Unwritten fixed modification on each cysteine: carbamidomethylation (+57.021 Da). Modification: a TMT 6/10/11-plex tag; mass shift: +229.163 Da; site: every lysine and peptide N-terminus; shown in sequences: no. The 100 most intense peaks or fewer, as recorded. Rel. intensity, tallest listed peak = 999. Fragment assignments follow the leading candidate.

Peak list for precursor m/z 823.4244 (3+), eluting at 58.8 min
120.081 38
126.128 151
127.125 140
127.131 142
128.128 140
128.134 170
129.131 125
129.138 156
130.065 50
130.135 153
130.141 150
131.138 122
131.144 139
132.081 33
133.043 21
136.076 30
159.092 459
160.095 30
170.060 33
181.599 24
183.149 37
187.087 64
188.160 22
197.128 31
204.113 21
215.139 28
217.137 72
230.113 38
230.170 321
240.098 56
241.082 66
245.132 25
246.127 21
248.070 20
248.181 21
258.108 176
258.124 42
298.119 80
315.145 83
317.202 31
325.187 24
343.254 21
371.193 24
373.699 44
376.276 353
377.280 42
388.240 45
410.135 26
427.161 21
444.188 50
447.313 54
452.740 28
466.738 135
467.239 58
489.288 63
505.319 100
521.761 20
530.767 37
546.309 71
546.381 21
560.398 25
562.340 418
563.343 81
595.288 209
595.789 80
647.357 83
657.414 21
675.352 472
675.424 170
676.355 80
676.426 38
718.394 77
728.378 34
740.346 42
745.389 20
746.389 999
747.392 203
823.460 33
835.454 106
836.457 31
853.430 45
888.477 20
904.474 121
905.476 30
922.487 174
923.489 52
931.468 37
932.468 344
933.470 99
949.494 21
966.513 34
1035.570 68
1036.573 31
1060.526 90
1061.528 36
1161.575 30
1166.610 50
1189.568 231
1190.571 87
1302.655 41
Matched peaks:
ion	m/z
b6	746.389
b5	675.352
imm W	159.092
y3	562.340
y1	376.276
b7	932.468
cleaved tag	230.170
b9	1189.568
b6 M+1	747.392
int QE	258.108
y6	922.487
y4	675.424
tag reporter	128.134
tag reporter	129.138
tag reporter	130.135
tag reporter	126.128
tag reporter	130.141
tag reporter	127.131
tag reporter	127.125
tag reporter	128.128
tag reporter	131.144
tag reporter	129.131
tag reporter	131.138
y6-H2O	904.474
y5	835.454
y2	505.319
b7 M+1	933.470
b8	1060.526
b9 M+1	1190.571
int WQ	315.145
a5	647.357
y3 M+1	563.343
b5 M+1	676.355
a6	718.394
int IM-CO	217.137
b4	546.309
y7	1035.570
b3	489.288
int QE-H2O	240.098
y6 M+1	923.489
y8	1166.610
int WQE	444.188
b2	388.240
y12-NH3²⁺	853.430
int AW	258.124
y1 M+1	377.280
b10	1302.655
y4 M+1	676.426
int ATG	230.113
b8 M+1	1061.528
b6-H2O	728.378
y5 M+1	836.457
b1	317.202
y7 M+1	1036.573
y6-H2O M+1	905.476
imm W M+1	160.095
a9	1161.575
y6-H2O²⁺	452.740
int IM	245.132
int QEI	371.193
y4-H2O	657.414
imm C(cam)	133.043
int SC	248.070
Candidate peptides:
  SATGEAWQEIMLSCLGEK: 0.99
Modifications: only the fixed ones
Calculated monoisotopic mass: 2467.2493 Da
Precursor mass error: +0.8 ppm
Intensity explained: 84%
Protein: Voltage-dependent R-type calcium channel subunit alpha-1E (Cacna1e, Q07652)
Protein positions: 1611-1628

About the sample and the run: The sample derives from Rattus norvegicus. The sample: material: whole brain. Proteins were digested with trypsin. Fragmentation was carried out by HCD, with Orbitrap Fusion as the instrument.